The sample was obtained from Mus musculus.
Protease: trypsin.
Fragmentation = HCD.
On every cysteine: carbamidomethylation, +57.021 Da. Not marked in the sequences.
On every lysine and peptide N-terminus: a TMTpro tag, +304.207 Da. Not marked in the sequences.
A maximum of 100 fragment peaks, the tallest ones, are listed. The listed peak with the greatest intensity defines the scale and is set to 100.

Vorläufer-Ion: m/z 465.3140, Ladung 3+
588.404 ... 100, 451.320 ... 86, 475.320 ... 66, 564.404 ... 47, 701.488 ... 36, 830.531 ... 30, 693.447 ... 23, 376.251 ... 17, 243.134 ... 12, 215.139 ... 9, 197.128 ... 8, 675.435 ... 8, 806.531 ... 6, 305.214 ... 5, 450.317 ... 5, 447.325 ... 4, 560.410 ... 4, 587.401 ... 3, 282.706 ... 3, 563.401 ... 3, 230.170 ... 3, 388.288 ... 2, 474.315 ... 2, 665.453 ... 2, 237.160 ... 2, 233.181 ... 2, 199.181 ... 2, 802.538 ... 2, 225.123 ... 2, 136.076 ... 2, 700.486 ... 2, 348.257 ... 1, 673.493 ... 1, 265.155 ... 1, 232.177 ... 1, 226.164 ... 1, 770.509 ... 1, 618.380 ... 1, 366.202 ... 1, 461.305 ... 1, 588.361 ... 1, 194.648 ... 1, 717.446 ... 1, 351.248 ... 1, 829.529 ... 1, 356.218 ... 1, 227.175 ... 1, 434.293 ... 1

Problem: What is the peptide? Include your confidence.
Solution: {"AVILELK": "99%"}

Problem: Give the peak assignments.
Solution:
- b3, 588.404
- y1, 451.320
- b2, 475.320
- y2, 564.404
- b4, 701.488
- b5, 830.531
- y3, 693.447
- b1, 376.251
- int LE, 243.134
- int LE-CO, 215.139
- y3-H2O, 675.435
- y4, 806.531
- intact tag, 305.214
- a2, 447.325
- a3, 560.410
- y2(2+), 282.706
- int IL-CO, 199.181
- a5, 802.538
- int LE-H2O, 225.123
- a1, 348.257
- a4, 673.493
- y1(2+), 226.164
- int ILE, 356.218
- int IL, 227.175
- y1-NH3, 434.293

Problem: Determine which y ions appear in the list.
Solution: y1, y2, y3 and y4.

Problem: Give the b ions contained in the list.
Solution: b1, b2, b3, b4 and b5.

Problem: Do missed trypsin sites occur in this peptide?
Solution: Missed cleavages: none.

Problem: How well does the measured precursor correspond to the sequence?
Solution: Theoretical m/z = 465.3140, thus error = 0.0 ppm.